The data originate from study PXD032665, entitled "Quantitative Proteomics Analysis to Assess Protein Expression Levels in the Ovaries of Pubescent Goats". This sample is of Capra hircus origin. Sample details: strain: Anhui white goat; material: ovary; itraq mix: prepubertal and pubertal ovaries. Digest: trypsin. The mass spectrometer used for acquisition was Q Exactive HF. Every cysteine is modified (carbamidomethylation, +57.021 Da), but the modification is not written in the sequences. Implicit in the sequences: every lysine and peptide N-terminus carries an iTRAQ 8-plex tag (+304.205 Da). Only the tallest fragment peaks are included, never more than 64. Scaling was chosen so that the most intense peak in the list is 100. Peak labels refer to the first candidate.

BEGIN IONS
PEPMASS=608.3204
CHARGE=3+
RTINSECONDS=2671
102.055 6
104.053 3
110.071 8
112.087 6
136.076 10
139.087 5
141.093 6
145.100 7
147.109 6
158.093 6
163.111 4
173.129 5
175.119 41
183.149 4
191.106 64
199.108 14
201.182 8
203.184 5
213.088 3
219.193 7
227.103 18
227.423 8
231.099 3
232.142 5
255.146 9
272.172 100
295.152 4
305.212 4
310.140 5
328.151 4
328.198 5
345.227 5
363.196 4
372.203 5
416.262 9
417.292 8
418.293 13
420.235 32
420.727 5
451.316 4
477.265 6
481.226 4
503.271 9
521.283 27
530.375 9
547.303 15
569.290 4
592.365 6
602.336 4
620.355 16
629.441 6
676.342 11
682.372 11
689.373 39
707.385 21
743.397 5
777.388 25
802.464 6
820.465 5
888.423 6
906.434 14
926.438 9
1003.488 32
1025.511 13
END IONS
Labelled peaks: 175.119 y1 +R, 232.142 y2 +G, 345.227 y3 +L, 416.262 y4 +A, 547.303 y5 +M, 676.342 y6 +E, 777.388 y7 +T, 906.434 y8 +E, 1003.488 y9 +P, 420.235 b1 +D, 521.283 b2 +T, 620.355 b3 +V, 707.385 b4 +S, 820.465 b5 +L, 158.093 y1-NH3, 328.198 y3-NH3, 888.423 y8-H2O, 503.271 b2-H2O, 602.336 b3-H2O, 689.373 b4-H2O, 802.464 b5-H2O, 592.365 a3, 199.108 internal-PE-CO, 213.088 internal-ET-H2O, 227.103 internal-PE, 231.099 internal-ET, 310.140 internal-PET-H2O, 328.151 internal-PET, 102.055 immonium E, 104.053 immonium M, 112.087 immonium R-NH3, 305.212 tag ion
Sequences that fit:
- DTVSLPETEMALGR (99%)
Modifications: only the fixed ones; Calculated monoisotopic mass: 1821.9449 Da; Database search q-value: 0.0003